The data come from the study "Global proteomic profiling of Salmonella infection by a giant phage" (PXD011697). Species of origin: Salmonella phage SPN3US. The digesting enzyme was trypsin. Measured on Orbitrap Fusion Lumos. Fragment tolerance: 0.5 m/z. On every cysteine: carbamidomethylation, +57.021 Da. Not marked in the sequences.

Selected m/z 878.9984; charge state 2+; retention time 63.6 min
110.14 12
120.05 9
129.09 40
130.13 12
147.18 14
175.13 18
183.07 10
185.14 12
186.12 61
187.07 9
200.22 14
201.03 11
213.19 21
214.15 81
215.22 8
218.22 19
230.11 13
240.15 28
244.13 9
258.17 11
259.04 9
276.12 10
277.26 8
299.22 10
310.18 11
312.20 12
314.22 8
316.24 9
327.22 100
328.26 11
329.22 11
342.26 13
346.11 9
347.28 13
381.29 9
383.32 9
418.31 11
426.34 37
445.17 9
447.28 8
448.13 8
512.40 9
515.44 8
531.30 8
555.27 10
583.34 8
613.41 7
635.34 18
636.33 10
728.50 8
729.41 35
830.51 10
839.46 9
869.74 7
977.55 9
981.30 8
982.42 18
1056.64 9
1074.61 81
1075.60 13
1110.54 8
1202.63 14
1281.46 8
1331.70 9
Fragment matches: y1 +K 147.18 | y2 +A 218.22 | y3 +E 347.28 | y4 +A 418.31 | y5 +L 531.30 | y7 +PT 729.41 | y8 +T 830.51 | y9 +F 977.55 | y10 +P 1074.61 | y11 +K 1202.63 | y12 +E 1331.70 | b2 +NV 214.15 | b3 +L 327.22 | b4 +V 426.34 | b5 +E 555.27 | y1-H2O 129.09 | y2-H2O 200.22 | y10-H2O 1056.64 | b3-NH3 310.18 | a2 186.12 | a3 299.22 | Imm-F 120.05 | y10 M+1 1075.60
Possible identities:
1. NVLVEKPFTPTLAEAK	99%
Mods: none | Formula: C81H133N19O24 | Calculated mass: 1755.9771 Da | Matched intensity: 58% | Order not shown by the fragments: N1-V2, P10-T11